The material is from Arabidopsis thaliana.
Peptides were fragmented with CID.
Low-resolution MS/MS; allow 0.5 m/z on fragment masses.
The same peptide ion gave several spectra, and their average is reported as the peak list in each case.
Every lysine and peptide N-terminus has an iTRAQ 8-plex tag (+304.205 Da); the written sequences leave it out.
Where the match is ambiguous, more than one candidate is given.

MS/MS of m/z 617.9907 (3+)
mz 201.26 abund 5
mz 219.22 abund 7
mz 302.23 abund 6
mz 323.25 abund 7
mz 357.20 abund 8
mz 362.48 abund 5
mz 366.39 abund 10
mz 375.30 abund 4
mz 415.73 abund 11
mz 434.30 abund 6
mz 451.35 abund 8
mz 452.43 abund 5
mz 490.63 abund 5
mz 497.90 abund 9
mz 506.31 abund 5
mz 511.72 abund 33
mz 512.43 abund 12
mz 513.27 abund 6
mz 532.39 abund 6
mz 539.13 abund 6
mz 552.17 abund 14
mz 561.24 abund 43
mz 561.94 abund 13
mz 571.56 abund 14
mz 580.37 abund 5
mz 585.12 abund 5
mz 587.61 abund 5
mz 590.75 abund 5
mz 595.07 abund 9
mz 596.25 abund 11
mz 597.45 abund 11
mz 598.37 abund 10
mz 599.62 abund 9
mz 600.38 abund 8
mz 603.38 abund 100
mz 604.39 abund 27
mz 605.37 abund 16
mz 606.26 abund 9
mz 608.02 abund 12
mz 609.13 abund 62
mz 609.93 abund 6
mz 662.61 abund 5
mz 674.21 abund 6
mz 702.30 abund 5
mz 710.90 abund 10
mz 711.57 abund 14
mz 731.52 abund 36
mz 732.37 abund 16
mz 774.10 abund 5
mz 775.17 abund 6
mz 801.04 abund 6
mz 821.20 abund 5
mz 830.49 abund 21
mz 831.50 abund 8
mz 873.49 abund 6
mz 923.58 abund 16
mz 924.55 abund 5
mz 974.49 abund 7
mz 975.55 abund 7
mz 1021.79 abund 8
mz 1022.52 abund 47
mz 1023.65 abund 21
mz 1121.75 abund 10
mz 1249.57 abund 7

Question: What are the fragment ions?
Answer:
- y5, 603.38
- b7, 1022.52
- b8++, 561.24
- y6, 731.52
- b7++, 511.72
- y5 isotope, 604.39
- y7, 830.49
- b7 isotope, 1023.65
- b6, 923.58
- y6 isotope, 732.37
- y10++, 571.56
- b4, 711.57
- b3, 596.25
- y7++, 415.73
- b8, 1121.75
- y6++, 366.39
- y3-H2O, 357.20
- y7 isotope, 831.50
- b9, 1249.57
- y5++, 302.23
- b6 isotope, 924.55
- y4, 506.31
- y3, 375.30

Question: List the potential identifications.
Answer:
#1 YGADPDVVQPMTVR (secure)